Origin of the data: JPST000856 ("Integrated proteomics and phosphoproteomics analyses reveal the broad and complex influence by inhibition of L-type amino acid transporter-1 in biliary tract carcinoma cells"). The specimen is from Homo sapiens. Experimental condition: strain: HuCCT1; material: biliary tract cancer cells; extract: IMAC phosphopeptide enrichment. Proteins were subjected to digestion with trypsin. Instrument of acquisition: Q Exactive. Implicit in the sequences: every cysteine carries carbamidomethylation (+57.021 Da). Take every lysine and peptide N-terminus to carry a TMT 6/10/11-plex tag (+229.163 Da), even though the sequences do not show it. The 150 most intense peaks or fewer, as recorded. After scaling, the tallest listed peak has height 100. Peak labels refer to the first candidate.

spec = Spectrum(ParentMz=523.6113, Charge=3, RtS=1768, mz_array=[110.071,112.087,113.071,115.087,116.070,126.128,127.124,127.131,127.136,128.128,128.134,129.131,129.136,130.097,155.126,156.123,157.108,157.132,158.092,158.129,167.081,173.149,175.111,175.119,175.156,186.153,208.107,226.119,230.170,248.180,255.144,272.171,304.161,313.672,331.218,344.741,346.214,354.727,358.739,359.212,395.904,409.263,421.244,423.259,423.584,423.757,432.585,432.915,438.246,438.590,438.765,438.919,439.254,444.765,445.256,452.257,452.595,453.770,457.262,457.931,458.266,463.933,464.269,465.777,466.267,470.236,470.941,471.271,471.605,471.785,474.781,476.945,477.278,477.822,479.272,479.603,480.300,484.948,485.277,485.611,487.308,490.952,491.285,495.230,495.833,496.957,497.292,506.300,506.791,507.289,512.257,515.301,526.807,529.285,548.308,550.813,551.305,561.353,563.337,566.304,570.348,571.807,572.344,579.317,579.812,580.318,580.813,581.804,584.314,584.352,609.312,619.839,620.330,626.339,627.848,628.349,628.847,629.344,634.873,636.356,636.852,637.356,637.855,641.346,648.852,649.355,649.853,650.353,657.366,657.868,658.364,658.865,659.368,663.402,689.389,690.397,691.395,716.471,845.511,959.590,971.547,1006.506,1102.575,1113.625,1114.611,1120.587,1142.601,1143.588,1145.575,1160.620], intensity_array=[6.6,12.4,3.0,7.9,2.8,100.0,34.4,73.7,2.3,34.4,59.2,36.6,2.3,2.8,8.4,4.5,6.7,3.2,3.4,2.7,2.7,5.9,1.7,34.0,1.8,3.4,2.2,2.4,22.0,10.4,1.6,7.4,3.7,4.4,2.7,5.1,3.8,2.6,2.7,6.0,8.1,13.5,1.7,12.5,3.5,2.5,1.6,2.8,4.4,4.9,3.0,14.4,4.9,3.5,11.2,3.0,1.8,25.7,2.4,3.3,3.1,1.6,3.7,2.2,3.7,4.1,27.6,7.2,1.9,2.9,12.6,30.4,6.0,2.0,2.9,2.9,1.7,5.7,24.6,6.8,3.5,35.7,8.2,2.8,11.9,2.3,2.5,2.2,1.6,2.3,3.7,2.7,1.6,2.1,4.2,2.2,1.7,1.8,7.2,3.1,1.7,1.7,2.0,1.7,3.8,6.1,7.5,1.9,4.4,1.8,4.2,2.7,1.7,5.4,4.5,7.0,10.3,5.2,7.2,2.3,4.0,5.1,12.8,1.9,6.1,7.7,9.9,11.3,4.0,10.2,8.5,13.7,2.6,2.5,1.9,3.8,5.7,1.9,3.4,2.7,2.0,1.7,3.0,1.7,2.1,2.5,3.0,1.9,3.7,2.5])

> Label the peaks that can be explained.
112.087 [imm(R-NH3)]; 126.128 [tag reporter]; 127.124 [tag reporter]; 127.131 [tag reporter]; 127.136 [tag reporter]; 128.128 [tag reporter]; 128.134 [tag reporter]; 129.131 [tag reporter]; 129.136 [tag reporter]; 157.108 [y1-H2O]; 158.092 [y1-NH3]; 175.119 [y1]; 230.170 [intact tag]; 304.161 [y2]; 313.672 [y5-H3PO4^2]; 331.218 [a1]; 358.739 [b2^2]; 359.212 [b1]; 423.259 [b3^2]; 423.757 [b3^2 isotope]; 471.785 [b4^2]; 490.952 [parent-H3PO4^3]; 491.285 [parent-H3PO4^3 isotope]; 506.300 [b5-H3PO4^2]; 529.285 [y4-H3PO4]; 584.352 [b6-H3PO4^2]; 626.339 [y5-H3PO4]; 716.471 [b2]; 845.511 [b3]

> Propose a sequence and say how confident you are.
EKEPS[Phospho]RER
Match probability: 99%
Close rivals: n/a